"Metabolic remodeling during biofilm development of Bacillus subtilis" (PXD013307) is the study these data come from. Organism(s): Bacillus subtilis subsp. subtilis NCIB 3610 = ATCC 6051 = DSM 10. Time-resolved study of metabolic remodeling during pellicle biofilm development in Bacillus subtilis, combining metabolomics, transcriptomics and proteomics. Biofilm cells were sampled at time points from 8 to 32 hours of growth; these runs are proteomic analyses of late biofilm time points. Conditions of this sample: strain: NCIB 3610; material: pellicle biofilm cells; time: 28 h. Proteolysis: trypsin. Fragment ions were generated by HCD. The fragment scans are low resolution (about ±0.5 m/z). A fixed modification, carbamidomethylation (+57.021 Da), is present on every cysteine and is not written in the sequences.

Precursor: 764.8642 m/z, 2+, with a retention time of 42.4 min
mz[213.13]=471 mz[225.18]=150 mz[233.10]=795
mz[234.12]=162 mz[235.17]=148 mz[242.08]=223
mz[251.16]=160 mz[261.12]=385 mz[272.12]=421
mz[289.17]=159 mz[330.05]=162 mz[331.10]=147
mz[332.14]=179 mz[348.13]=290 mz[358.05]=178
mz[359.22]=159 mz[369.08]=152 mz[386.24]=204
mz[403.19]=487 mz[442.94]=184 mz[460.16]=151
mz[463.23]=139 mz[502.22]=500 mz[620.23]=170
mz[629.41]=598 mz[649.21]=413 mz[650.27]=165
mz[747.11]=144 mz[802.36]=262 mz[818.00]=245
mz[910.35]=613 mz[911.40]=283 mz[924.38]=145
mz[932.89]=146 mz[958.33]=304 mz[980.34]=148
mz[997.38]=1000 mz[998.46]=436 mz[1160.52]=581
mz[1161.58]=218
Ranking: {"VGDPYSFNFVNNR": "99%"}
PTMs: none | Calculated mass: 1527.7106 Da | Share of listed intensity explained: 53% | Bonds covered: 8 of 12 | Protein: Uncharacterized protein YycO (yycO, Q45607)
Identified fragments: y8 997.38; y7 910.35; y10++ 629.41; y9 1160.52; y4 502.22; y3 403.19; y8 13C 998.46; b3 272.12; y5 649.21; y7 13C 911.40; y9 13C 1161.58; y10-H2O++ 620.23; y5 13C 650.27; y2 289.17; b4 369.08; y8-NH3 980.34